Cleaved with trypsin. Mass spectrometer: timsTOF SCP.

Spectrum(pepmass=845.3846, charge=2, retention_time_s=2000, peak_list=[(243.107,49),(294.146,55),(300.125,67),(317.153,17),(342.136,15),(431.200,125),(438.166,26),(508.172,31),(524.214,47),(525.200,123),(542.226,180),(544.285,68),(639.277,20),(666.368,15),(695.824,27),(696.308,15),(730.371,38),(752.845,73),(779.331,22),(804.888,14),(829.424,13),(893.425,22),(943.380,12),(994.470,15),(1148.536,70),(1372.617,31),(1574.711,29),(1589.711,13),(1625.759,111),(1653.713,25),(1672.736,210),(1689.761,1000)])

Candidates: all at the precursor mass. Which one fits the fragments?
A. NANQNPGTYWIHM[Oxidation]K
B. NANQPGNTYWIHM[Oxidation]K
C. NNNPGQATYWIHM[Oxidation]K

A fits best.

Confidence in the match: very high
Peaks accounted for: 294.15 y2+, 300.13 b3+, 431.20 y3+, 524.21 b5-H2O+, 525.20 b5-NH3+, 542.23 b5+, 544.29 y4+, 639.28 b6+, 666.37 y5-CH4SO+, 695.82 y11++, 730.37 y5+, 752.85 y12++, 779.33 b8-H2O+, 829.42 y6-CH4SO+, 893.43 y6+, 943.38 b9-NH3+, 994.47 y7+, 1148.54 y9+, 1372.62 y11-H2O+, 1689.76 precursor+